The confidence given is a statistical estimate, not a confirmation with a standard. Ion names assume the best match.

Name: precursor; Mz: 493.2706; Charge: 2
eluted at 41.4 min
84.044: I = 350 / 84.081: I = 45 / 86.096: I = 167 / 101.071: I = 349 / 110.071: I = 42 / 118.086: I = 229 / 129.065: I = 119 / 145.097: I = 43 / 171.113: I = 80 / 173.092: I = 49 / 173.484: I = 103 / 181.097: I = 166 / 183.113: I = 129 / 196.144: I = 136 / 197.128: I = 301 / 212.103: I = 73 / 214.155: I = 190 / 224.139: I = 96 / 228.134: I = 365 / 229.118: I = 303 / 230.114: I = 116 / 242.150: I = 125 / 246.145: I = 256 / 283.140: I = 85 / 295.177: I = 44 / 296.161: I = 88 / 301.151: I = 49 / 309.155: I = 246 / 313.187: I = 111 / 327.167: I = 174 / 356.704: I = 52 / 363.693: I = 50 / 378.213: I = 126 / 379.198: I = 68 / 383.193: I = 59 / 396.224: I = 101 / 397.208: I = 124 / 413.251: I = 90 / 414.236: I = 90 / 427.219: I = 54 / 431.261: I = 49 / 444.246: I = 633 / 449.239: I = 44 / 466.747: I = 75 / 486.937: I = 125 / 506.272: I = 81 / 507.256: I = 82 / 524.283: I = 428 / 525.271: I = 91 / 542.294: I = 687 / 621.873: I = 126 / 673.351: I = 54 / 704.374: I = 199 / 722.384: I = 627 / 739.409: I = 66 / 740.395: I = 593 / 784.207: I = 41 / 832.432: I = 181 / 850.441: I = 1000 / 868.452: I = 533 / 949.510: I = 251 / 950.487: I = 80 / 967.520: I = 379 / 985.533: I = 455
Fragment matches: y(1) +V at 118.086, y(2) +Q at 246.145, y(4) +PT at 444.246, y(6) +TQ at 673.351, b(2) +QI at 242.150, b(3) +A at 313.187, b(4) +T at 414.236, b(5) +Q at 542.294, b(7) +PT at 740.395, b(8) +Q at 868.452, y(2)-H2O at 228.134, y(2)-NH3 at 229.118, y(4)-NH3 at 427.219, b(2)-H2O at 224.139, b(3)-H2O at 295.177, b(3)-NH3 at 296.161, b(4)-H2O at 396.224, b(4)-NH3 at 397.208, b(5)-H2O at 524.283, b(5)-NH3 at 525.271, b(7)-H2O at 722.384, b(8)-H2O at 850.441, a(1) at 101.071, a(2) at 214.155, precursor at 985.533, internal AT-CO at 145.097, internal AT at 173.092, internal TQ-H2O at 212.103, internal TQ at 230.114, internal ATQ-H2O at 283.140, internal ATQ at 301.151, internal TQP-H2O at 309.155, internal TQP at 327.167, imm Q-NH3 at 84.044, imm L/I at 86.096
Candidate peptides:
- QIATQPTQV [0.99]
Mods: none | Molecular formula: C42H72N12O15 | Backbone bonds with an ion: 6 of 8 | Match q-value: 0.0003 | From protein: Serine/threonine-protein kinase OSR1 (OXSR1, O95747) | Position in protein: 398-406 | Stretches of unproven order: Q1-I2, P6-T7

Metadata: The sample material stems from Homo sapiens. Recorded for this sample: run type: fraction series; strain: SK-N-MC expressing HLA-A*02:01; material: cells; health: Ewing sarcoma; treatment: untreated; extract: HLA class I peptides (bb7.2 immunoprecipitation); fraction: 10. These peptides were analyzed without prior protease digestion. What were the spectra measured on? Orbitrap Fusion.